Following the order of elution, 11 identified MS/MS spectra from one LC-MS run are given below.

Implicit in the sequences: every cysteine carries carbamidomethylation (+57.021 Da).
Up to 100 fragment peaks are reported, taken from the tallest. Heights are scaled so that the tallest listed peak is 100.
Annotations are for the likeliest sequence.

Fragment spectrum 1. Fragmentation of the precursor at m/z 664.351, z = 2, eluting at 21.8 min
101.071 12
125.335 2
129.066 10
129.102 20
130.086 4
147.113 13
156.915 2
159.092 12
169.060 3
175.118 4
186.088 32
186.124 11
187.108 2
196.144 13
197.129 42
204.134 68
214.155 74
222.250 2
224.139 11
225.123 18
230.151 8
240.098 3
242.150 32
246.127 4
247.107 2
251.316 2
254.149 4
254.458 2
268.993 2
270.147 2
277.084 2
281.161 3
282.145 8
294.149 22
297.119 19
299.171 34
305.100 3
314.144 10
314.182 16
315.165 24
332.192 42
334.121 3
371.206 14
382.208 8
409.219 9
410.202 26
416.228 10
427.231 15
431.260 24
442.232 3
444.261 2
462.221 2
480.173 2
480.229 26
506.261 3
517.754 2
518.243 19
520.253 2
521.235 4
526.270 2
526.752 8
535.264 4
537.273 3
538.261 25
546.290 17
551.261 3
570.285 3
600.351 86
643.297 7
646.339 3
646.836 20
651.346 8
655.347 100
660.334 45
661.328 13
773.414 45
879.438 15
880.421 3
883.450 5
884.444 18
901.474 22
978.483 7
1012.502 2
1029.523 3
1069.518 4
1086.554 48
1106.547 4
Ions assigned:
- 147.113: y1
- 204.134: y2
- 332.192: y3
- 431.260: y4
- 546.290: y5
- 660.334: y6
- 773.414: y7
- 901.474: y8
- 1029.523: y9
- 1086.554: y10
- 242.150: b2
- 299.171: b3
- 427.231: b4
- 129.102: y1-H2O
- 130.086: y1-NH3
- 186.124: y2-H2O
- 187.108: y2-NH3
- 314.182: y3-H2O
- 315.165: y3-NH3
- 884.444: y8-NH3
- 442.232: y8-H2O^2+
- 1012.502: y9-NH3
- 506.261: y9-H2O^2+
- 1069.518: y10-NH3
- 535.264: y10-NH3^2+
- 224.139: b2-H2O
- 225.123: b2-NH3
- 281.161: b3-H2O
- 282.145: b3-NH3
- 409.219: b4-H2O
- 410.202: b4-NH3
- 537.273: b5-H2O
- 538.261: b5-NH3
- 651.346: b6-NH3
- 879.438: b8-H2O
- 880.421: b8-NH3
- 1106.547: b10-H2O
- 101.071: a1
- 214.155: a2
- 655.347: precursor-H2O^2+
- 186.088: int GQ
- 314.144: int GQQ
Proposed peptides:
- QLGQQLNDVQGK (0.99)
Backbone bonds with an ion: 10 of 11 | Stretches of unproven order: Q1-L2

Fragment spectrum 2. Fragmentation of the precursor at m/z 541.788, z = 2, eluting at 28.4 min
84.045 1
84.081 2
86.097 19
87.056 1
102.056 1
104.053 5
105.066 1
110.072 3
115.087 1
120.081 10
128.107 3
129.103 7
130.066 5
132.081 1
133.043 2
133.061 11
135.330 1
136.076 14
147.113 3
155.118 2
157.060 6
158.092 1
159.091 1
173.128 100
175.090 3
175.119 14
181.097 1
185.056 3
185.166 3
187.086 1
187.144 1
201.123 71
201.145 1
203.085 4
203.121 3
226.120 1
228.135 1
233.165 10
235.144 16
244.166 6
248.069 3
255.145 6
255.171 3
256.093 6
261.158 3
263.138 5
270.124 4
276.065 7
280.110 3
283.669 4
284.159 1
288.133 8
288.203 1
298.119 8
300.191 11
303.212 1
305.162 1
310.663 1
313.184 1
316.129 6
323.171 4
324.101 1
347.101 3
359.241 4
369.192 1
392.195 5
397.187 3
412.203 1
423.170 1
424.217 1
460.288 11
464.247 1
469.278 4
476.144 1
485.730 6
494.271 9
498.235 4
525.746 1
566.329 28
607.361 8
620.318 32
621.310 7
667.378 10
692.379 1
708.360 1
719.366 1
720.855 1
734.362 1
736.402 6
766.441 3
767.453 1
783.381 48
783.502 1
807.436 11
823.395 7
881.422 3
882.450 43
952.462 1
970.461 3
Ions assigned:
- 175.119: y1
- 288.203: y2
- 359.241: y3
- 460.288: y4
- 620.318: y5
- 310.663: y5^2+
- 783.381: y6
- 392.195: y6^2+
- 882.450: y7
- 201.123: b2
- 300.191: b3
- 158.092: y1-NH3
- 173.128: a2
- 235.144: int VY-CO
- 263.138: int VY
- 324.101: int YC
- 423.170: int VYC
- 86.097: imm L/I
- 133.043: imm C(cam)
- 136.076: imm Y
Proposed peptides:
- SIVYCTAIR (0.99)
Backbone bonds with an ion: 7 of 8 | Stretches of unproven order: S1-I2

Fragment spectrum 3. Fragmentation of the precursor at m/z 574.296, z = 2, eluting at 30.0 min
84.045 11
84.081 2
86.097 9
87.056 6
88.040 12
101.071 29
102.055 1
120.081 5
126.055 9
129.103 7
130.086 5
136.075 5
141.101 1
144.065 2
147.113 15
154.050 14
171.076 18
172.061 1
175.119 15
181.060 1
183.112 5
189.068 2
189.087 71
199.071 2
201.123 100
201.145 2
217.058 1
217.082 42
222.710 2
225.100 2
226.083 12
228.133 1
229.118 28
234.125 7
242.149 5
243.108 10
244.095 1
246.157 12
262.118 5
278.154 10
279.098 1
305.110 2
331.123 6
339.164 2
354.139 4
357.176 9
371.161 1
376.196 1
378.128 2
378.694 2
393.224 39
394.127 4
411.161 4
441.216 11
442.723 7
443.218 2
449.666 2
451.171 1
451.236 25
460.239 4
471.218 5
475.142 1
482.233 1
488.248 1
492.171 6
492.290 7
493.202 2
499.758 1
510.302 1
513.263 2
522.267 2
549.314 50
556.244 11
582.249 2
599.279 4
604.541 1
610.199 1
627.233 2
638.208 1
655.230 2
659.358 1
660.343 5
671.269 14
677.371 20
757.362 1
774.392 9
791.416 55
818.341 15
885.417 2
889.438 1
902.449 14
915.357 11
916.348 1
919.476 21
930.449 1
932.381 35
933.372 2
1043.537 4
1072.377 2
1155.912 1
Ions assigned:
- 175.119: y1
- 246.157: y2
- 393.224: y3
- 492.290: y4
- 549.314: y5
- 677.371: y6
- 791.416: y7
- 919.476: y8
- 460.239: y8^2+
- 229.118: b2
- 357.176: b3
- 471.218: b4
- 599.279: b5
- 376.196: y3-NH3
- 660.343: y6-NH3
- 774.392: y7-NH3
- 339.164: b3-H2O
- 582.249: b5-NH3
- 885.417: b8-NH3
- 88.040: a1
- 201.123: a2
- 242.149: int LQ
- 243.108: int QN
- 84.045: imm Q-NH3
- 86.097: imm L/I
- 87.056: imm N
- 101.071: imm Q
- 120.081: imm F
Proposed peptides:
- DLQNQGVFAR (0.99)
Backbone bonds with an ion: 8 of 9 | Stretches of unproven order: D1-L2
Another precursor seems to contribute: SENFDDYMK (2+), giving y1 147.113, b2 217.082, y2 278.154, b3 331.123, y3 441.216, y4 556.244, y5 671.269, y6 818.341, y7 932.381

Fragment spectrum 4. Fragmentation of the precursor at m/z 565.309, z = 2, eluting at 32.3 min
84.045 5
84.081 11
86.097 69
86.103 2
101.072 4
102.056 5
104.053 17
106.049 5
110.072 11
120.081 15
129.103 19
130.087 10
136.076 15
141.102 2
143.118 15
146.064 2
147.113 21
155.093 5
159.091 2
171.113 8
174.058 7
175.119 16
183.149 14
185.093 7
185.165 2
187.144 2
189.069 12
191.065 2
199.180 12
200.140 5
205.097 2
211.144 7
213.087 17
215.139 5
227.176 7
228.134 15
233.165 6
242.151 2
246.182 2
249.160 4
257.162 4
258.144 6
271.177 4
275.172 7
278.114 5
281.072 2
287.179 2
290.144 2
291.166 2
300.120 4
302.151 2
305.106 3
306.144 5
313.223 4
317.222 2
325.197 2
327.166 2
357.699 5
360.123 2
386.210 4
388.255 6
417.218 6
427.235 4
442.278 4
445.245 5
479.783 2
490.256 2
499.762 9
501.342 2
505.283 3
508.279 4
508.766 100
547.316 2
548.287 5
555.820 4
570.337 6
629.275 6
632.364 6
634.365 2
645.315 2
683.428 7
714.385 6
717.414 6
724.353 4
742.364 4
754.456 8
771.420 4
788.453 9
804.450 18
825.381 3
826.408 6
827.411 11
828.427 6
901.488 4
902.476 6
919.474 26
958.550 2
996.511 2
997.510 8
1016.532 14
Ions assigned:
- 147.113: y1
- 275.172: y2
- 388.255: y3
- 501.342: y4
- 717.414: y6
- 804.450: y7
- 919.474: y8
- 1016.532: y9
- 508.766: y9^2+
- 211.144: b2
- 629.275: b6
- 742.364: b7
- 129.103: y1-H2O
- 130.087: y1-NH3
- 257.162: y2-H2O
- 258.144: y2-NH3
- 499.762: y9-H2O^2+
- 724.353: b7-H2O
- 183.149: a2
- 185.093: int PD-CO
- 199.180: int LL-CO
- 213.087: int PD
- 227.176: int LL
- 242.151: int LQ
- 300.120: int PDS
- 84.045: imm E-H2O
- 84.081: imm K-NH3
- 86.097: imm L/I
- 101.072: imm Q
- 102.056: imm E
Proposed peptides:
- LPDSSELLQK (0.99)
Backbone bonds with an ion: 8 of 9 | Stretches of unproven order: S5-E6

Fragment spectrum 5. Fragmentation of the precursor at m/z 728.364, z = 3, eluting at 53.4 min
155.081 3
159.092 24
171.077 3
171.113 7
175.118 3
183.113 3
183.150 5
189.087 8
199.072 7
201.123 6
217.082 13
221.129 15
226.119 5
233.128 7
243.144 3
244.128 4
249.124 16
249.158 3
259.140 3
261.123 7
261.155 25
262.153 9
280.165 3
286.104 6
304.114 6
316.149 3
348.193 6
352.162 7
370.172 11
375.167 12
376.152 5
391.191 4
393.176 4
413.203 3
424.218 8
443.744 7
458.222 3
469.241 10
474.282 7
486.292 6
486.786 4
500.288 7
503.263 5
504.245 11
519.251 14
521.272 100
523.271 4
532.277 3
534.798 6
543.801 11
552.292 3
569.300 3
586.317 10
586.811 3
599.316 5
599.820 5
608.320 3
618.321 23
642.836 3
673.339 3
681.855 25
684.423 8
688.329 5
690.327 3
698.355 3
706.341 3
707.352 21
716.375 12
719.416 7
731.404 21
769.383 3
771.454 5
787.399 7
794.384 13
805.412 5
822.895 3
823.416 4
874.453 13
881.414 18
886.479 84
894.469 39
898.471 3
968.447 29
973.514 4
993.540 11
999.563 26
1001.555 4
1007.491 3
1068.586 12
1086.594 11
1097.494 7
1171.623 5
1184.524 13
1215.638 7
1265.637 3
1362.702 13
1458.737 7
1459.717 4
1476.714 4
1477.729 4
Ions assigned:
- 261.155: y2
- 424.218: y3
- 521.272: y4
- 707.352: y5
- 794.384: y6
- 881.414: y7
- 968.447: y8
- 1097.494: y9
- 1184.524: y10
- 171.113: b2
- 474.282: b4
- 684.423: b6
- 771.454: b7
- 886.479: b8
- 443.744: b8^2+
- 999.563: b9
- 500.288: b9^2+
- 1086.594: b10
- 543.801: b10^2+
- 1215.638: b11
- 608.320: b11^2+
- 243.144: y2-H2O
- 244.128: y2-NH3
- 503.263: y4-H2O
- 504.245: y4-NH3
- 690.327: y5-NH3
- 1068.586: b10-H2O
- 534.798: b10-H2O^2+
- 599.316: b11-H2O^2+
- 642.836: b12-H2O^2+
- 1458.737: b14-H2O
- 1459.717: b14-NH3
- 183.113: int IS-H2O
- 189.087: int SE-CO
- 199.072: int SE-H2O
- 201.123: int IS
- 217.082: int SE
- 233.128: int PY-CO
- 261.123: int PY
- 286.104: int SES-H2O
- 304.114: int SES
- 316.149: int ISD
- 375.167: int PYN
- 413.203: int PISD
- 159.092: imm W
- 599.820: b11-H2O^2+ isotope
Proposed peptides:
- GIFRPISDISESSSWPYNK (0.99)
Backbone bonds with an ion: 14 of 18 | Stretches of unproven order: G1-I2, F3-R4, P5-I6, N18-K19

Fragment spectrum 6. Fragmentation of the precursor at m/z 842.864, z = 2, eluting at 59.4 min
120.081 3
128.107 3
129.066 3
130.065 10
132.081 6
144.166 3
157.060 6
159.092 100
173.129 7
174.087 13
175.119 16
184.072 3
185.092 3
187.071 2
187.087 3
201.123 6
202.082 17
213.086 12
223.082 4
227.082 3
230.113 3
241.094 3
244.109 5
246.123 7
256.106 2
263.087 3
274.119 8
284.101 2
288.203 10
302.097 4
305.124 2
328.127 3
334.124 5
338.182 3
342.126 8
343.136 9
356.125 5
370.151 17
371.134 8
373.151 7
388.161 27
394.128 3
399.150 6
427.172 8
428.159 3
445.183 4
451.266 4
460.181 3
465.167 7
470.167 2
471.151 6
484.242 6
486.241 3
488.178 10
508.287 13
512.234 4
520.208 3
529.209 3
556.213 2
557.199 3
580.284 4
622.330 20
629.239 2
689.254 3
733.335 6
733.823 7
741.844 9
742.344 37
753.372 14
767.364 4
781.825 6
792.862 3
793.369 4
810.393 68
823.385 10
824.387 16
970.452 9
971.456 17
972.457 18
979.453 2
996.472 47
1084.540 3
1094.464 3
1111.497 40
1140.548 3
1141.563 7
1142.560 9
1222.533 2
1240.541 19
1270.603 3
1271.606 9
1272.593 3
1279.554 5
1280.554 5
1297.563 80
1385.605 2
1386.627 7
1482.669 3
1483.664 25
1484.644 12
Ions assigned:
- 175.119: y1
- 288.203: y2
- 451.266: y3
- 508.287: y4
- 622.330: y5
- 753.372: y6
- 810.393: y7
- 996.472: y8
- 1111.497: y9
- 1240.541: y10
- 1297.563: y11
- 202.082: b2
- 388.161: b3
- 445.183: b4
- 689.254: b6
- 793.369: y7-NH3
- 979.453: y8-NH3
- 1094.464: y9-NH3
- 1222.533: y10-H2O
- 1279.554: y11-H2O
- 184.072: b2-H2O
- 370.151: b3-H2O
- 371.134: b3-NH3
- 427.172: b4-H2O
- 428.159: b4-NH3
- 556.213: b5-H2O
- 557.199: b5-NH3
- 174.087: a2
- 187.071: int GE
- 244.109: int WG
- 246.123: int SW-CO
- 256.106: int SW-H2O
- 274.119: int SW
- 302.097: int GED
- 373.151: int WGE
- 460.181: int SWGE
- 488.178: int WGED
- 159.092: imm W
- 1280.554: y11-H2O isotope
Proposed peptides:
- NSWGEDWGMNGYLR (0.99)
Backbone bonds with an ion: 12 of 13 | Stretches of unproven order: N1-S2

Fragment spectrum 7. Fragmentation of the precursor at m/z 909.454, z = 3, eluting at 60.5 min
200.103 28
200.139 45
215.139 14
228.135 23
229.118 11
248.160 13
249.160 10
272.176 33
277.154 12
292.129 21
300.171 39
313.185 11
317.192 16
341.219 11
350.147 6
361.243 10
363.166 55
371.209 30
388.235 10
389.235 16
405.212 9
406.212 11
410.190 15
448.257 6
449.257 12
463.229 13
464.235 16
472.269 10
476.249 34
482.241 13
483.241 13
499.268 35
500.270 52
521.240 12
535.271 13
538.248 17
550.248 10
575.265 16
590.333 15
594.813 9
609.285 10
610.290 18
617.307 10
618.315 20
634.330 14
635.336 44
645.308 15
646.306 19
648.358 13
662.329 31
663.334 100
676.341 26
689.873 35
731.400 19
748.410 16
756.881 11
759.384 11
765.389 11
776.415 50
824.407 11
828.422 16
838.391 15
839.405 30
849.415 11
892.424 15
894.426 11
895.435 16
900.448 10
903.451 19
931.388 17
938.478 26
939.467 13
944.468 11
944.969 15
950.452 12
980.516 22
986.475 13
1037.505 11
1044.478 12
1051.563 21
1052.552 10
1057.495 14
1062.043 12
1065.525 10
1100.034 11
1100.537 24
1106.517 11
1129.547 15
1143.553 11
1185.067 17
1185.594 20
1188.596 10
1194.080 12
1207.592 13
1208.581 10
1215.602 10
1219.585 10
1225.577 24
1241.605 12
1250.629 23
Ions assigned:
- 317.192: y3
- 676.341: y6
- 839.405: y7
- 938.478: y8
- 1051.563: y9
- 1188.596: y10
- 594.813: y10^2+
- 849.415: y13^2+
- 986.475: y15^2+
- 1100.034: y17^2+
- 1215.602: b10
- 838.391: b13^2+
- 944.468: b15^2+
- 300.171: y3-NH3
- 1065.525: b17-H2O^2+
- 903.451: precursor-H2O^3+
- 944.969: b15^2+ isotope
- 1100.537: y17^2+ isotope
Proposed peptides:
- EDLGINLHHWHWHLVYPFDAAR (0.90)
Backbone bonds with an ion: 10 of 21 | Stretches of unproven order: E1-I5, N6-L7, H11-W12, P17-D19, A20-R22
Another precursor seems to contribute: FAHNGSMWIVEGGDPAYEYIQADR (3+), giving y6 765.389, y7 894.426, b8 931.388, y8 1057.495, y10 1225.577

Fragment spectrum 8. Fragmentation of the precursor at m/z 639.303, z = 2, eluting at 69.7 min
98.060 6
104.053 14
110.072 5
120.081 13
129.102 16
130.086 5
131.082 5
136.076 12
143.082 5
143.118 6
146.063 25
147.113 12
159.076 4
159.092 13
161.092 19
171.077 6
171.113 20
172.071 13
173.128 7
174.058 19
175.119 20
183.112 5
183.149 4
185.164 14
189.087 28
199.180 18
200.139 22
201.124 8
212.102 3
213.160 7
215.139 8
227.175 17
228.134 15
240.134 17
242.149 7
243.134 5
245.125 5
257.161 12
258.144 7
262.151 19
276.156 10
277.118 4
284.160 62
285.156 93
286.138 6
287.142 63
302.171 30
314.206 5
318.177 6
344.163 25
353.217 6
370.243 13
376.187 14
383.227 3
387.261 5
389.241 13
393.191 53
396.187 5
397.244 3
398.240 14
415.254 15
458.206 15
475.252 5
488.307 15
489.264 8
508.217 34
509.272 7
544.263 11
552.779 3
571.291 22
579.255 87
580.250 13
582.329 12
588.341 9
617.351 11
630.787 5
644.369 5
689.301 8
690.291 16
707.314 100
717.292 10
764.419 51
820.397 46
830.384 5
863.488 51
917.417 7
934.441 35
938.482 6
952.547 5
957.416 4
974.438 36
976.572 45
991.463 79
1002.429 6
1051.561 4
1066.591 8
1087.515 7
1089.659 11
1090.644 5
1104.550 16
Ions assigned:
- 175.119: y1
- 262.151: y2
- 393.191: y3
- 508.217: y4
- 579.255: y5
- 707.314: y6
- 820.397: y7
- 934.441: y8
- 991.463: y9
- 1104.550: y10
- 552.779: y10^2+
- 174.058: b1
- 287.142: b2
- 344.163: b3
- 458.206: b4
- 571.291: b5
- 245.125: y2-NH3
- 689.301: y6-H2O
- 690.291: y6-NH3
- 917.417: y8-NH3
- 974.438: y9-NH3
- 1087.515: y10-NH3
- 544.263: y10-NH3^2+
- 146.063: a1
- 630.787: precursor-NH3^2+
- 143.118: int LG-CO
- 171.113: int LG
- 172.071: int GN
- 200.139: int NL-CO
- 228.134: int NL
- 242.149: int LQ
- 285.156: int LGN
- 398.240: int LGNL
- 104.053: imm M
Proposed peptides:
- (+42.01)-MLGNLQADMSR (0.99)
Backbone bonds with an ion: 10 of 10 | Stretches of unproven order: none
Another precursor seems to contribute: TSILVFEVLEK (2+), giving y1 147.113, b2 189.087, y2 276.156, b3 302.171, y3 389.241, b4 415.254, y4 488.307, y5 617.351, y6 764.419, y7 863.488, y8 976.572, y9 1089.659

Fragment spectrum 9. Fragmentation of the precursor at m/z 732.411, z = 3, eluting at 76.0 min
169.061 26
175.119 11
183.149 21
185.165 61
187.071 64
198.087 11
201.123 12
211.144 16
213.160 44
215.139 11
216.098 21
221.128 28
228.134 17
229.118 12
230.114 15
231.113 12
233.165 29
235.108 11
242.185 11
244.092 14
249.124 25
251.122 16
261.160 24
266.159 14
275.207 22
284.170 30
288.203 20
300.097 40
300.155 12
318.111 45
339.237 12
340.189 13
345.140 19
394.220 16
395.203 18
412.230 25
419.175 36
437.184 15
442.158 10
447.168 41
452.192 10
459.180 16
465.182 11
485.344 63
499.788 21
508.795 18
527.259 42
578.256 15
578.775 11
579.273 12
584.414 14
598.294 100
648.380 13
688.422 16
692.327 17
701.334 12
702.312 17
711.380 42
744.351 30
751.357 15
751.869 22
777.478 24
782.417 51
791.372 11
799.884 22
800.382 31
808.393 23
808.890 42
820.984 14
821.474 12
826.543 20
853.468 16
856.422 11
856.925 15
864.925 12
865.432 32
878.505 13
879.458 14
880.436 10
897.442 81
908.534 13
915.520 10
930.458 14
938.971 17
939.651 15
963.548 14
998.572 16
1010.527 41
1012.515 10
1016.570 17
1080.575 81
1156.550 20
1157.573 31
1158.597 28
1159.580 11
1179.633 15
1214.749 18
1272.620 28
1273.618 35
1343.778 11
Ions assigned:
- 275.207: y2
- 648.380: y5
- 908.534: y7
- 1080.575: y9
- 1179.633: y10
- 853.468: y15^2+
- 249.124: b2
- 915.520: b8
- 1016.570: b9
- 508.795: b9^2+
- 231.113: b2-H2O
- 998.572: b9-H2O
- 499.788: b9-H2O^2+
- 221.128: a2
Proposed peptides:
- FTLKPITNTVGDFLEMLKK (0.90)
Backbone bonds with an ion: 8 of 18 | Stretches of unproven order: F1-T2, L3-K4, P5-N8, G11-D12, F13-L14, E15-L17

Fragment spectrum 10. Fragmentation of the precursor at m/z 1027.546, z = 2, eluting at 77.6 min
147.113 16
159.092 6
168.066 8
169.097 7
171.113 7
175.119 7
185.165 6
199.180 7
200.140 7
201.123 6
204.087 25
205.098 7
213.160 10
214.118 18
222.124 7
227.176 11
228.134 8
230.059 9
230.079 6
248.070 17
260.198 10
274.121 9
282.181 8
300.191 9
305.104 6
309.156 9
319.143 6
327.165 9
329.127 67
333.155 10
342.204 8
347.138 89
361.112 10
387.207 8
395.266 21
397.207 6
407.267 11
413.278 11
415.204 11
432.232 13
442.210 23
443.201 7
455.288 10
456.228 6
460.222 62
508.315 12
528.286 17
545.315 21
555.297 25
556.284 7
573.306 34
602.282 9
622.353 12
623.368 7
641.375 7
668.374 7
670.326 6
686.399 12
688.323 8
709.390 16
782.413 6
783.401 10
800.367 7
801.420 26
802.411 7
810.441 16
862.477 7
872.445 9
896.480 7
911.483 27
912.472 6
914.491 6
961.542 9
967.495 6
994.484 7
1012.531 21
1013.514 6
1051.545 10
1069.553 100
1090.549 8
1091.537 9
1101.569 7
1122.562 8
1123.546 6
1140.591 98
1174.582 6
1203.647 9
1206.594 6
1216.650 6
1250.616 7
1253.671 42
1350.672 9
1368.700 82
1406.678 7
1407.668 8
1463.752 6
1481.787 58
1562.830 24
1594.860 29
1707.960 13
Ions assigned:
- 147.113: y1
- 260.198: y2
- 407.267: y3
- 508.315: y4
- 622.353: y5
- 709.390: y6
- 810.441: y7
- 911.483: y8
- 1012.531: y9
- 1069.553: y10
- 1140.591: y11
- 1253.671: y12
- 1368.700: y13
- 1481.787: y14
- 1594.860: y15
- 1707.960: y16
- 248.070: b2
- 347.138: b3
- 460.222: b4
- 573.306: b5
- 686.399: b6
- 801.420: b7
- 914.491: b8
- 1051.545: y10-H2O
- 230.059: b2-H2O
- 329.127: b3-H2O
- 442.210: b4-H2O
- 555.297: b5-H2O
- 668.374: b6-H2O
- 783.401: b7-H2O
- 319.143: a3
- 545.315: a5
- 185.165: int VL-CO
- 199.180: int LL-CO
- 213.160: int VL
- 227.176: int LL
- 282.181: int SVL-H2O
- 300.191: int SVL
- 342.204: int LLD
- 413.278: int SVLL
- 455.288: int LLLD
Proposed peptides:
- CSVLLLDIAGTTTSNTFLK (0.99)
Backbone bonds with an ion: 17 of 18 | Stretches of unproven order: C1-S2

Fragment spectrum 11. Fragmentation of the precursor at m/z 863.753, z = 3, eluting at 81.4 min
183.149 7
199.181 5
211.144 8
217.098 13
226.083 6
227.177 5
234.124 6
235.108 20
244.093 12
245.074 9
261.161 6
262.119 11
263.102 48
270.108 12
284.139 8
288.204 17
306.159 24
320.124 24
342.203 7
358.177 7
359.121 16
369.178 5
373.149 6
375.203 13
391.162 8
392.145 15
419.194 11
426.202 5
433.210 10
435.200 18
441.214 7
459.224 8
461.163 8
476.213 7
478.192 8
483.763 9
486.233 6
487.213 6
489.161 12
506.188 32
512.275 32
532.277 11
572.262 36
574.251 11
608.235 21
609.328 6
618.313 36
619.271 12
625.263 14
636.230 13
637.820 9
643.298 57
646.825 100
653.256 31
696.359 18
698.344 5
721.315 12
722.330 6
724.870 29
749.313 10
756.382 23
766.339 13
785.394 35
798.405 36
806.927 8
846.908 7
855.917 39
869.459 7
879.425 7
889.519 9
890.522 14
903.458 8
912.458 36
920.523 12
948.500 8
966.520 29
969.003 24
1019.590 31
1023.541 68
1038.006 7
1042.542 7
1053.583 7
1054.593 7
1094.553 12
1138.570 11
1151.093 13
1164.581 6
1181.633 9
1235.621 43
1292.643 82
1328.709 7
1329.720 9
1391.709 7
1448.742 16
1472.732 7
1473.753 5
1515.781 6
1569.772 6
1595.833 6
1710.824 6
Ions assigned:
- 306.159: y2
- 435.200: y3
- 572.262: y4
- 643.298: y5
- 756.382: y6
- 869.459: y7
- 966.520: y8
- 483.763: y8^2+
- 1023.541: y9
- 512.275: y9^2+
- 1138.570: y10
- 1235.621: y11
- 618.313: y11^2+
- 1292.643: y12
- 646.825: y12^2+
- 1391.709: y13
- 696.359: y13^2+
- 1448.742: y14
- 724.870: y14^2+
- 798.405: y15^2+
- 1710.824: y16
- 855.917: y16^2+
- 912.458: y17^2+
- 969.003: y18^2+
- 1042.542: y19^2+
- 263.102: b2
- 392.145: b3
- 506.188: b4
- 653.256: b5
- 766.339: b6
- 879.425: b7
- 948.500: y8-H2O
- 637.820: y12-H2O^2+
- 846.908: y16-H2O^2+
- 903.458: y17-H2O^2+
- 489.161: b4-NH3
- 636.230: b5-NH3
- 749.313: b6-NH3
- 235.108: a2
- 478.192: a4
- 625.263: a5
- 183.149: int PL-CO
- 199.181: int LI-CO
- 211.144: int PL
- 226.083: int EN-H2O
- 227.177: int LI
- 234.124: int NF-CO
- 244.093: int EN
- 261.161: int FL
- 262.119: int NF
- 270.108: int GPD
- 320.124: int DFG
- 342.203: int LID
- 359.121: int DEN
- 369.178: int VGPD
- 373.149: int ENF-H2O
- 375.203: int NFL
- 391.162: int ENF
- 419.194: int DFGV
- 433.210: int IDFG
Proposed peptides:
- FDENFLIDFGVGPDGPLLAHEMR (0.99)
Backbone bonds with an ion: 20 of 22 | Stretches of unproven order: F1-D2, M22-R23

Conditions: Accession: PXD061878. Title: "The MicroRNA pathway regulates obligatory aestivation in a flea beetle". The sample was sourced from Psylliodes chrysocephalus. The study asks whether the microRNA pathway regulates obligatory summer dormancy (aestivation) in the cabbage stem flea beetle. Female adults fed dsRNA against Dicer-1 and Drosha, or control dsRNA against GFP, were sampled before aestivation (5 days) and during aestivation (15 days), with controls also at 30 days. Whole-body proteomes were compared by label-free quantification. Sample conditions: material: whole body, adult females (pool of 4). Protease used: trypsin. Tandem mass spectra were obtained on Q Exactive by means of HCD fragmentation.